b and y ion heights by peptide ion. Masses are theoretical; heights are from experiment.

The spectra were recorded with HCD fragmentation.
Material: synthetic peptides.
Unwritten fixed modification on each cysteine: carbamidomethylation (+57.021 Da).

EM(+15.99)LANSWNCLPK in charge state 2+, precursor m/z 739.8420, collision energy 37
147.113;19 y1,
244.166;100 y2,
277.085;68 b2,
357.250;15 y3,
390.169;19 b3,
517.280;19 y4,
575.249;2 b5,
631.323;21 y5,
817.403;12 y6,
904.435;18 y7,
1018.477;22 y8,
1089.515;15 y9,
1202.599;9 y10

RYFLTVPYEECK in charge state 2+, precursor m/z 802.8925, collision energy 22
147.113;5 y1,
307.143;30 y2,
436.186;12 y3,
467.240;5 b3,
565.229;5 y4,
580.324;10 b4,
681.372;7 b5,
780.440;100 b6,
825.345;72 y6,
924.413;6 y7,
1169.599;15 b9,
1298.642;27 b10,
1458.672;5 b11

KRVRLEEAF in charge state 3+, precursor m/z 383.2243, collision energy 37
166.086;100 y1,
237.123;4 y2,
270.690;22 b4²⁺,
285.203;3 b2,
327.232;7 b5²⁺,
391.753;82 b6²⁺,
456.275;94 b7²⁺,
491.793;9 b8²⁺,
782.500;2 b6,
911.542;2 b7